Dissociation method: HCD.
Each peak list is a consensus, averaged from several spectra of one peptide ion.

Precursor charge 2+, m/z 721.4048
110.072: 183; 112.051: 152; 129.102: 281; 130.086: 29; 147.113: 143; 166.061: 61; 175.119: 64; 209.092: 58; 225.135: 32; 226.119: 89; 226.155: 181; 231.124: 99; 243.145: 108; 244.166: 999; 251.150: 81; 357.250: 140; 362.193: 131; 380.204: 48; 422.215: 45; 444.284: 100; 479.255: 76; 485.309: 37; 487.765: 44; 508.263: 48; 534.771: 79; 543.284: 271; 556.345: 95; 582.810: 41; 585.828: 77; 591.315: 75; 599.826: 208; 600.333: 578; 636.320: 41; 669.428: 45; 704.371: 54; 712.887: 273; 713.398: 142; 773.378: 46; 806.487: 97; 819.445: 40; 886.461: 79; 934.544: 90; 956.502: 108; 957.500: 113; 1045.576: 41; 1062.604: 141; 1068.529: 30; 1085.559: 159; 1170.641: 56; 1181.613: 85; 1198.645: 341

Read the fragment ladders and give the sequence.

Precursor record: m/z 721.4048 | charge 2+ | neutral mass 1440.795 Da.

Start at 19.018 (water plus a proton) and follow the y series from the C-terminus:
y1 147.113: +128.095 = K
y2 244.166: +97.053 = P
y3 357.250: +113.084 = L/I
y4 485.309: +128.059 = Q
y5 556.345: +71.036 = A
y6 669.428: +113.083 = L/I
y7 806.487: +137.059 = H
y8 934.544: +128.057 = Q
y9 1062.604: +128.060 = Q
Beyond the last y ion, up to the whole peptide (MH+): 379.20 = a gap (residues unknown)

Starting from a proton (1.007), the b series reads from the N-terminus:
b2 243.145: +242.138 = maybe E + L/I, or K + N; order not shown
b3 380.204: +137.059 = H
b4 508.263: +128.059 = Q
b5 636.320: +128.057 = Q
b6 773.378: +137.058 = H
b7 886.461: +113.083 = L/I
b8 957.500: +71.039 = A
b9 1085.559: +128.059 = Q
b10 1198.645: +113.086 = L/I
Beyond the last b ion, up to the whole peptide (MH+, less water): 225.15 = maybe K + P; order not shown

Sequence with mass gaps: {242.138}HQQHLAQLPK. L is written for L/I.

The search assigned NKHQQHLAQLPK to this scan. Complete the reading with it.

242.138: NK, 242.138 by calculation
Its calculated mass is 1440.795 Da, and the precursor gives 1440.795.

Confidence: 0.99
Peak identities: 110.072 = imm(H), 129.102 = y1-18, 130.086 = y1-17, 147.113 = y1, 225.135 = b2-18, 226.119 = b2-17, 226.155 = y2-18, 243.145 = b2, 244.166 = y2, 251.150 = internal HL, 357.250 = y3, 362.193 = b3-18, 380.204 = b3, 479.255 = b8^2+, 485.309 = y4, 508.263 = b4, 534.771 = b9-17^2+, 543.284 = b9^2+, 556.345 = y5, 591.315 = b10-17^2+, 599.826 = b10^2+, 600.333 = y10^2+, 636.320 = b5, 669.428 = y6, 712.887 = parent-17^2+, 713.398 = parent-17^2+ isotope, 773.378 = b6, 806.487 = y7, 886.461 = b7, 934.544 = y8, 957.500 = b8, 1045.576 = y9-17, 1062.604 = y9, 1068.529 = b9-17, 1085.559 = b9, 1170.641 = a10, 1181.613 = b10-17, 1198.645 = b10